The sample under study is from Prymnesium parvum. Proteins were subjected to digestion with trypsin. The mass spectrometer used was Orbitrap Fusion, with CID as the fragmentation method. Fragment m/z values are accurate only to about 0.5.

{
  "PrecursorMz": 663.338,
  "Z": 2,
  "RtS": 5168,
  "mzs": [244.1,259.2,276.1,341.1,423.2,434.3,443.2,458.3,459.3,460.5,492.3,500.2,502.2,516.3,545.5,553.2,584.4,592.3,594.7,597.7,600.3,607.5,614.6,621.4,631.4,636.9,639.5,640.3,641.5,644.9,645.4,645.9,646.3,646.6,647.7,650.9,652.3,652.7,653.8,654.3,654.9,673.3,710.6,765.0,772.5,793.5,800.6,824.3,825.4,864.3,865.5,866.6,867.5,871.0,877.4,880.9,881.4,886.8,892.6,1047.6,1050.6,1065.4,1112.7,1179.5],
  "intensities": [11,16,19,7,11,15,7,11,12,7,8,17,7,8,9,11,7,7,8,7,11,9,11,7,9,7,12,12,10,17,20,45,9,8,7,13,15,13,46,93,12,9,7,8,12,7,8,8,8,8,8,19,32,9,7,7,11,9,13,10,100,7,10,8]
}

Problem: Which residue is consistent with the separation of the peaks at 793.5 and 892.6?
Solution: The residue mass of valine (V) is 99.1, which matches the gap of 99.1.

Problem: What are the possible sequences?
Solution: FQGTVQELFEK
Chance of being right: 0.98

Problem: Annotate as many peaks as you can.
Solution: 423.2 (y3 +FEK), 793.5 (y6 +QEL), 892.6 (y7 +V), 1050.6 (y9 +GT), 434.3 (b4), 1179.5 (b10), 516.3 (b5-NH3), 259.2 (b2-NH3 or y2-NH3), 276.1 (b2 or y2), 654.3 (p-H2O^2+)